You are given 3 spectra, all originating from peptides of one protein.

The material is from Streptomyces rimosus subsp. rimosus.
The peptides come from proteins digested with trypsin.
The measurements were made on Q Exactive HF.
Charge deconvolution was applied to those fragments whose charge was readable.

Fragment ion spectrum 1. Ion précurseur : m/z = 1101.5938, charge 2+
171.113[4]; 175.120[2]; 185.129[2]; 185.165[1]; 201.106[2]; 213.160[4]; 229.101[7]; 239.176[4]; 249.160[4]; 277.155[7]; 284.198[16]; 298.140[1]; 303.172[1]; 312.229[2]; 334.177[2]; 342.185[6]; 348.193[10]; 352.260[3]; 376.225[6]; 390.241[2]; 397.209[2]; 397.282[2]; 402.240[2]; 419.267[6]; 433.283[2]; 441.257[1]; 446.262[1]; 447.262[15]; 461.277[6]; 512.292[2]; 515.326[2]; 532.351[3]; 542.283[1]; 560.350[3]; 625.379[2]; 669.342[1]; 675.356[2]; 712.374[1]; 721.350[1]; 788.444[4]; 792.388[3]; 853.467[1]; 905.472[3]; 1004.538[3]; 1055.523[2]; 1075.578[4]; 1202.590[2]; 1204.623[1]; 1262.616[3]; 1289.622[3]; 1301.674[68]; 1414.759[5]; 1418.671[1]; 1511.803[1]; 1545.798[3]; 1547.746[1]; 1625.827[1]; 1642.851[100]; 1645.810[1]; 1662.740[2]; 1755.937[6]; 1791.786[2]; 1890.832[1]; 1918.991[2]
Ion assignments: 175.12 (y1) | 721.35 (y6) | 792.39 (y7) | 905.47 (y8) | 1004.54 (y9) | 1075.58 (y10) | 1204.62 (y11) | 1301.67 (y12) | 1414.76 (y13) | 1545.80 (y14) | 1642.85 (y15) | 1755.94 (y16) | 1918.99 (y17) | 171.11 (b2) | 284.20 (b3) | 447.26 (b4) | 560.35 (b5) | 788.44 (b7) | 1625.83 (y15-NH3) | 419.27 (a4) | 532.35 (a5) | 185.13 (internal-AI) | 185.17 (internal-VI-CO) | 201.11 (internal-PM-CO) | 213.16 (internal-VI) | 229.10 (internal-PM) | 249.16 (internal-IY-CO) | 277.16 (internal-IY) | 298.14 (internal-PEA) | 342.19 (internal-LPM) | 348.19 (internal-AIY) | 390.24 (internal-IYL) | 397.21 (internal-PEAV) | 461.28 (internal-AIYL)
Leading candidate: VAIYLPMIPEAVIAMLAC(+57.02)AR [almost certain]

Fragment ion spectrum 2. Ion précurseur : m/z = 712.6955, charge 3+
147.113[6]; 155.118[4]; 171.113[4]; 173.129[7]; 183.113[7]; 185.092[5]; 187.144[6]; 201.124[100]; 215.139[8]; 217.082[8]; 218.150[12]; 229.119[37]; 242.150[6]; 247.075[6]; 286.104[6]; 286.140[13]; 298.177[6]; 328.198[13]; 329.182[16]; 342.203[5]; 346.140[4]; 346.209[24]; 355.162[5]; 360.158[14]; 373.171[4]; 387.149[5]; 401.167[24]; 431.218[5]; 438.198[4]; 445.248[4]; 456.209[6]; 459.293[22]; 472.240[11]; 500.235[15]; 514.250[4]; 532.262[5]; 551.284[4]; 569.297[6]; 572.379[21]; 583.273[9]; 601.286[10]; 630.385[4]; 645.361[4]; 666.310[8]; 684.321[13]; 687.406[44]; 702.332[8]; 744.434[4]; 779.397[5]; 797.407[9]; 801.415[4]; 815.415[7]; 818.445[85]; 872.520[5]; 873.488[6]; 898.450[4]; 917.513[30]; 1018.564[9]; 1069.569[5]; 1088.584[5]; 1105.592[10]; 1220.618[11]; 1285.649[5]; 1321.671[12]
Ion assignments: 147.11 (y1) | 218.15 (y2) | 346.21 (y3) | 459.29 (y4) | 572.38 (y5) | 687.41 (y6) | 818.45 (y7) | 917.51 (y8) | 1018.56 (y9) | 1105.59 (y10) | 1220.62 (y11) | 1321.67 (y12) | 229.12 (b2) | 286.14 (b3) | 401.17 (b4) | 500.24 (b5) | 601.29 (b6) | 702.33 (b7) | 815.42 (b8) | 328.20 (y3-H2O) | 329.18 (y3-NH3) | 801.42 (y7-NH3) | 583.27 (b6-H2O) | 684.32 (b7-H2O) | 797.41 (b8-H2O) | 898.45 (b9-H2O) | 201.12 (a2) | 373.17 (a4) | 472.24 (a5) | 171.11 (internal-LG) | 187.14 (internal-TL-CO) | 215.14 (internal-TL) | 217.08 (internal-TD) | 242.15 (internal-IQ) | 247.08 (internal-MD) | 342.20 (internal-DLI) | 360.16 (internal-MDL) | 431.22 (internal-TLTD)
Leading candidate: DLGDVTTLTDSTVMDLIQAK [almost certain]

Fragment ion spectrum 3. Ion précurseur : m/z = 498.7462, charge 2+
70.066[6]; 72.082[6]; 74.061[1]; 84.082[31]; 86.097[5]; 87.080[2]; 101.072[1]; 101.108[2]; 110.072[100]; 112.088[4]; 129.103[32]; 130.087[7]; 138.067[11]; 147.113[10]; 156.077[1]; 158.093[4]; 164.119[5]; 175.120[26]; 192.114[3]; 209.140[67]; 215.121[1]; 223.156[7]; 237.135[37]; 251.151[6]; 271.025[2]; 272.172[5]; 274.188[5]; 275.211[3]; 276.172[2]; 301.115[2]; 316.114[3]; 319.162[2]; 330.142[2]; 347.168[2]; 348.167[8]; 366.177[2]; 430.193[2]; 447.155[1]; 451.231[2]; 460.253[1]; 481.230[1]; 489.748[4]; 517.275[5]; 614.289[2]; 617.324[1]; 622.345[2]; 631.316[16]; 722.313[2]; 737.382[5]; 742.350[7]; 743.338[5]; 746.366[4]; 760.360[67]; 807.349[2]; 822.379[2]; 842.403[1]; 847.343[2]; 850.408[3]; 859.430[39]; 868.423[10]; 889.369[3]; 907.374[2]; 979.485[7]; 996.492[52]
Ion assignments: 175.12 (y1) | 347.17 (y3) | 460.25 (y4) | 517.28 (y5) | 631.32 (y6) | 760.36 (y7) | 859.43 (y8) | 237.14 (b2) | 366.18 (b3) | 822.38 (b8) | 158.09 (y1-NH3) | 330.14 (y3-NH3) | 614.29 (y6-NH3) | 742.35 (y7-H2O) | 743.34 (y7-NH3) | 842.40 (y8-NH3) | 348.17 (b3-H2O) | 209.14 (a2) | 996.49 (p) | 301.12 (internal-ENG) | 72.08 (V immonium) | 86.10 (L/I immonium) | 110.07 (H immonium) | 112.09 (R-NH3 immonium)
Leading candidate: HVENGLGDR [almost certain]

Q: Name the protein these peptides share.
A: Acetyl-coenzyme A synthetase (acsA2, A0ABY3Z215).

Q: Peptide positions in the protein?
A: HVENGLGDR (103-111), VAIYLPMIPEAVIAMLACAR (153-172), DLGDVTTLTDSTVMDLIQAK (643-662).

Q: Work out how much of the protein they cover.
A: The coverage comes to 49 of 670 residues, or 7%.